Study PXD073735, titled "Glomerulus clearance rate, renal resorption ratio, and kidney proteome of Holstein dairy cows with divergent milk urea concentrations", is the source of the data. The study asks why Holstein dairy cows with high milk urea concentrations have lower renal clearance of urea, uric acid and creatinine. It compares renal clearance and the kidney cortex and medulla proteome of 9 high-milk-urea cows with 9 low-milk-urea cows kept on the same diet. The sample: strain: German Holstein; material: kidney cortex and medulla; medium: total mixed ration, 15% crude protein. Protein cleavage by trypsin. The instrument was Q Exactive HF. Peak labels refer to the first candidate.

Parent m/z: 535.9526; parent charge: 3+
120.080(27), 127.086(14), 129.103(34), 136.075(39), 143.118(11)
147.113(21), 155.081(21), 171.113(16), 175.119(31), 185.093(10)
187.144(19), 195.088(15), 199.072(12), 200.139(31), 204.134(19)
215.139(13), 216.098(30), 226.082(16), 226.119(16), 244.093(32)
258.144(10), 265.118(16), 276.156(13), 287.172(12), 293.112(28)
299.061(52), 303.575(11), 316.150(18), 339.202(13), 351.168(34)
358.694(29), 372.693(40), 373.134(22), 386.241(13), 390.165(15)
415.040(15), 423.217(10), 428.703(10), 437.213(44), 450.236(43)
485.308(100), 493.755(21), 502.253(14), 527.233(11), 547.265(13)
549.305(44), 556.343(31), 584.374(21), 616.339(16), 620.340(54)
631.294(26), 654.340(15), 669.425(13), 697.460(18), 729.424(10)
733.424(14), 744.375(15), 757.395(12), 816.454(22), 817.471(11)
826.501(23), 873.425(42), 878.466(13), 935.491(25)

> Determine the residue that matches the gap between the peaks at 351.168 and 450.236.
Taking the difference yields 99.068, in agreement with valine (V), residue mass 99.068.

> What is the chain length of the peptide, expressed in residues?
14 residues long.

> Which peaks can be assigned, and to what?
129.103 (y1-H2O+) | 147.113 (y1+) | 200.139 (a2+) | 204.134 (y2+) | 287.172 (y3-CH4SO+) | 316.150 (b5++) | 351.168 (y3+) | 372.693 (b6++) | 386.241 (y4-CH4SO+) | 428.703 (b7-NH3++) | 437.213 (b7++) | 450.236 (y4+) | 485.308 (y5-CH4SO+) | 493.755 (b8++) | 502.253 (b4+) | 549.305 (y5+) | 556.343 (y6-CH4SO+) | 620.340 (y6+) | 631.294 (b5+) | 669.425 (y7-CH4SO+) | 733.424 (y7+) | 744.375 (b6+) | 873.425 (b7+)

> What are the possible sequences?
NLHHELELAVVM[+15.9949]GK
Match confidence: near certain, 99%
Competing matches: none close

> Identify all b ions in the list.
b4, b5, b6, b7 and b8.

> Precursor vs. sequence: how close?
Computed m/z 535.9521, giving +0.9 ppm error.